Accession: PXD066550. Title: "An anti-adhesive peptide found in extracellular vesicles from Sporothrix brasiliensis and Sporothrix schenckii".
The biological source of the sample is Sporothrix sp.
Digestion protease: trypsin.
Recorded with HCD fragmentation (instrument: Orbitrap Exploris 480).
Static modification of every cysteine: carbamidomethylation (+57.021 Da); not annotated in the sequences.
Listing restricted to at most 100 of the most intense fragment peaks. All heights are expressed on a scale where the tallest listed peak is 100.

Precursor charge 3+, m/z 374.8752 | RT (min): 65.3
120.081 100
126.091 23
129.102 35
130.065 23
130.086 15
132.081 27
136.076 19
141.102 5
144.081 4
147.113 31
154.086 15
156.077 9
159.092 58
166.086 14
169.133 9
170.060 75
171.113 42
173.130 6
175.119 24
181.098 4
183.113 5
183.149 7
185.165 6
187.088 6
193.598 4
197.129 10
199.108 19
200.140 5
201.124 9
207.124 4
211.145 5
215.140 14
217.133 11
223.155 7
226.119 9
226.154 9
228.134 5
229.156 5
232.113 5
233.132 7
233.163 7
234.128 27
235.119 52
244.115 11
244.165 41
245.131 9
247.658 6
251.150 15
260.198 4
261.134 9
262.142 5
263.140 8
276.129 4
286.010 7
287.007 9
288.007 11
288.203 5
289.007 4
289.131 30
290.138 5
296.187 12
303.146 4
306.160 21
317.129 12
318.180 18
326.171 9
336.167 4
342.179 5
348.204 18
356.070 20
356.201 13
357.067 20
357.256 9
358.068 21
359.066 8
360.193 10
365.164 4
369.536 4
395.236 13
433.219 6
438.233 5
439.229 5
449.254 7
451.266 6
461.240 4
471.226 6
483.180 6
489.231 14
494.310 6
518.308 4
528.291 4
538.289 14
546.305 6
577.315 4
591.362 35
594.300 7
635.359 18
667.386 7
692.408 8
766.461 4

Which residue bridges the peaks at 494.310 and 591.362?
The residue mass of proline (P) is 97.053, which matches the gap of 97.052.

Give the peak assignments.
120.081 (imm. F); 129.102 (y1-H2O); 130.086 (y1-NH3); 147.113 (y1); 159.092 (imm. W); 226.154 (y2-H2O); 244.165 (y2); 247.658 (y4++); 296.187 (y5++); 306.160 (a2); 336.167 (int(TPH)); 348.204 (int(PHL)); 395.236 (y7++); 433.219 (int(PTPH)); 449.254 (int(TPHL)); 494.310 (y4); 546.305 (int(PTPHL)); 591.362 (y5); 692.408 (y6)

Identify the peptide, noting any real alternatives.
{"WFPTPHLPK": 0.99}